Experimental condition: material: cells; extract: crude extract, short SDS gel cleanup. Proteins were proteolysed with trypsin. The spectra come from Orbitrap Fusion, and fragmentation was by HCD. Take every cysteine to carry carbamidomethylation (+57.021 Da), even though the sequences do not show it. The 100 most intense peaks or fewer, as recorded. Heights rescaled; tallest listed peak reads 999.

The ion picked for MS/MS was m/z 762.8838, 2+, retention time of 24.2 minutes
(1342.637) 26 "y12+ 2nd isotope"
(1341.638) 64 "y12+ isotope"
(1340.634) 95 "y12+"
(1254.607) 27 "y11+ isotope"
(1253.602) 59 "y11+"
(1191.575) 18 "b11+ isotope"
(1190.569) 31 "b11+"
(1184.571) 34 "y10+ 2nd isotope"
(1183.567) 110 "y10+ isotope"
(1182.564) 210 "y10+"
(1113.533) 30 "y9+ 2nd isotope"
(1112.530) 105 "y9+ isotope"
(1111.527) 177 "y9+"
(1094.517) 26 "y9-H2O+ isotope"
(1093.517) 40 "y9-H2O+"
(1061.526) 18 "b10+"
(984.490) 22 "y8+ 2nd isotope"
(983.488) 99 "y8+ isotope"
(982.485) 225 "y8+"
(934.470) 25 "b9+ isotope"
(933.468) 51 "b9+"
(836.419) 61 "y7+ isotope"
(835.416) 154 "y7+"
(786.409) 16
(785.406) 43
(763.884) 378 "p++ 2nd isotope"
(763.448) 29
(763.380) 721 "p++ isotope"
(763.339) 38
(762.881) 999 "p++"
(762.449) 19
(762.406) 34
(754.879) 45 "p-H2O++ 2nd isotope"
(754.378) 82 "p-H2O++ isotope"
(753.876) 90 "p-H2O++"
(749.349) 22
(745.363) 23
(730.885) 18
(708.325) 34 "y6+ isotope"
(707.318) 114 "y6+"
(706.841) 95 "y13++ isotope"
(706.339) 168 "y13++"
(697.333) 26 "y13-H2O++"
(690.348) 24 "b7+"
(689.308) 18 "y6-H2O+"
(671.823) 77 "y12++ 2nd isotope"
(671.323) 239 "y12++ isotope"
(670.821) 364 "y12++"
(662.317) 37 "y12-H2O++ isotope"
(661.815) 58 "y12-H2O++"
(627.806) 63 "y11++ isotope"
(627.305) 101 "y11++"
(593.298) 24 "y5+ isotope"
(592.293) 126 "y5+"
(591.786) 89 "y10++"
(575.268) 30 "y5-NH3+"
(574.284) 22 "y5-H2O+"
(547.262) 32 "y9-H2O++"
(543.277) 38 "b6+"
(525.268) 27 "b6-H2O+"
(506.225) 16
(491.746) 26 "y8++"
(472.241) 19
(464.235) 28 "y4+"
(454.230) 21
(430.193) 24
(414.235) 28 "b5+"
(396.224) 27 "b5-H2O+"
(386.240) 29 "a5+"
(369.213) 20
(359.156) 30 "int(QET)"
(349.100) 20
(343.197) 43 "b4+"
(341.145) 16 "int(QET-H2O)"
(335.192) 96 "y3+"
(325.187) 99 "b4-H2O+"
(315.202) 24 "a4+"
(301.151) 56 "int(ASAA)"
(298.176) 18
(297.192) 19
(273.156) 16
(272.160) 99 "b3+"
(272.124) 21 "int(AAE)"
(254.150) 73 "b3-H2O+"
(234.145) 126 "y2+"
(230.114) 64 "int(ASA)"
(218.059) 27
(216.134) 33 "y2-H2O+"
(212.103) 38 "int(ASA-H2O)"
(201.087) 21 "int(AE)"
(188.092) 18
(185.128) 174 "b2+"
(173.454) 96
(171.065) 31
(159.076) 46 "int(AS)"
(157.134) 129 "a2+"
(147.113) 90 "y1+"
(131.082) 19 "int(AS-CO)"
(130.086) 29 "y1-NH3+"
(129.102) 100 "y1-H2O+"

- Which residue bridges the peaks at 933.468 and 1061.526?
  The gap amounts to 128.058; the matching residue is glutamine (Q) at residue mass 128.059.

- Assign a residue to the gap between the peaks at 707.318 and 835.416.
  The gap comes to 128.098. The residue that fits is lysine (K), residue mass 128.095.

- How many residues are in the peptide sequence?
  The peptide is 14 residues long.

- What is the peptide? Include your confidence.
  {"LASAAEFKDQETSK": "near certain"}

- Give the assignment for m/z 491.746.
  The peak at m/z 491.746 is y8++: the last 8 residues (FKDQETSK), charge 2+.

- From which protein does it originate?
  HD/GAF domain-containing response regulator (SMUL_1210, A0AA86DXU2, Sulfurospirillum multivorans), residues 177 to 190.

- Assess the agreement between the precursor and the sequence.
  A theoretical m/z of 762.8807 puts the error at +4.1 ppm.